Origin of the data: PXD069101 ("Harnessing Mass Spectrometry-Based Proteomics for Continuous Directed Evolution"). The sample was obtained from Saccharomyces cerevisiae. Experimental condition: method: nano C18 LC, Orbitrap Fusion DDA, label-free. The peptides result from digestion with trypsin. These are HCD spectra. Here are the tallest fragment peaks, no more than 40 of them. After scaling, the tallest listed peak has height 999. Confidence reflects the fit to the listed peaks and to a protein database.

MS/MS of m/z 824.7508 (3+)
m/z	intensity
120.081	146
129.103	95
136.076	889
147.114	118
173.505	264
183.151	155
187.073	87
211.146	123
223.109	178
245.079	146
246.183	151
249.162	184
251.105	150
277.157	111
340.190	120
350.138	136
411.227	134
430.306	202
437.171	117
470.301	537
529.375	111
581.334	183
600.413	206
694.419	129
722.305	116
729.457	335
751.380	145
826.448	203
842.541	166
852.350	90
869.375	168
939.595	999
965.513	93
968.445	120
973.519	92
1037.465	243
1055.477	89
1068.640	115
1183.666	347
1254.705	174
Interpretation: YLENSDFVSYADEPLEAVAIVK (prob. 0.99)
Mods: none
Elemental formula: C113H170N24O38
Error: +8.0 ppm
Share of listed intensity explained: 89%
Source protein: Protein ARG5,6, mitochondrial (ARG5,6, Q01217)
Position in protein: 392-413
Protein's organism: Saccharomyces cerevisiae
Stretches of unproven order: Y1-L2, E3-D6, A19-I20
Peak annotations:
120.081 imm(F)
129.103 y1-H2O
136.076 imm(Y)
147.114 y1
183.151 int(PL-CO)
187.073 int(AD)
211.146 int(PL)
223.109 int(SY-CO)
245.079 int(DE)
246.183 y2
249.162 a2
251.105 int(SY)
277.157 b2
340.190 int(EPL)
350.138 int(SDF)
411.227 int(PLEA)
430.306 y4
437.171 int(SYAD)
470.301 y9 2+
529.375 y5
581.334 int(PLEAVA)
600.413 y6
722.305 b6
729.457 y7
842.541 y8
852.350 b7-NH3
869.375 b7
939.595 y9
968.445 b8
1037.465 b9-H2O
1055.477 b9
1068.640 y10
1183.666 y11
1254.705 y12